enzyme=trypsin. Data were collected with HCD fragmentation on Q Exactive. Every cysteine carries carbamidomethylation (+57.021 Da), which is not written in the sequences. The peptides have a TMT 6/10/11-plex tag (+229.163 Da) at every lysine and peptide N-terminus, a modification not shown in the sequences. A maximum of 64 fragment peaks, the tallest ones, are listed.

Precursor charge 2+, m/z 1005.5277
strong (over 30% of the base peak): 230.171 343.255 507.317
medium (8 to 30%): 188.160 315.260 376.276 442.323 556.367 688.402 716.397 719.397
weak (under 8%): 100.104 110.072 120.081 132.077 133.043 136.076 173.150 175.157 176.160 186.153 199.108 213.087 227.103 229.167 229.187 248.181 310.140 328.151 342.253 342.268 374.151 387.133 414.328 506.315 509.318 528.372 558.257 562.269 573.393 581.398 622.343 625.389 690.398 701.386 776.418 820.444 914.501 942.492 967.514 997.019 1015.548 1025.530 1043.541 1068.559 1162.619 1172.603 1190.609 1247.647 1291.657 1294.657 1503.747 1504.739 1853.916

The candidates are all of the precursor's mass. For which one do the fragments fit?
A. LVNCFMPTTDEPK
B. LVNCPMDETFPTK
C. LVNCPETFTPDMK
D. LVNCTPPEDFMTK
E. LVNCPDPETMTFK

Option C. Counting the matched b and y ions gives 6 for A, 6 for B, 17 for C, 7 for D and 7 for E.

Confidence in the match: almost certain, 99%
Ion assignments:
| m/z | ion |
|---|---|
| 120.08 | Imm-F |
| 133.04 | Imm-C(cam) |
| 199.11 | TP internal |
| 213.09 | PD internal |
| 227.10 | PE internal |
| 230.17 | tag ion |
| 310.14 | PET-H2O internal |
| 315.26 | a(1) |
| 328.15 | PET internal |
| 343.26 | b(1) |
| 374.15 | VNC internal |
| 376.28 | y(1) |
| 387.13 | CPE internal |
| 414.33 | a(2) |
| 442.32 | b(2) |
| 507.32 | y(2) |
| 528.37 | a(3) |
| 556.37 | b(3) |
| 622.34 | y(3) |
| 688.40 | a(4) |
| 701.39 | y(4)-H2O |
| 716.40 | b(4) |
| 719.40 | y(4) |
| 820.44 | y(5) |
| 914.50 | a(6) |
| 942.49 | b(6) |
| 967.51 | y(6) |
| 997.02 | p-NH3++ |
| 1015.55 | a(7) |
| 1025.53 | b(7)-H2O |
| 1043.54 | b(7) |
| 1068.56 | y(7) |
| 1162.62 | a(8) |
| 1172.60 | b(8)-H2O |
| 1190.61 | b(8) |
| 1291.66 | b(9) |
| 1294.66 | y(9) |
| 1503.75 | b(11) |
| 1504.74 | b(11) 13C |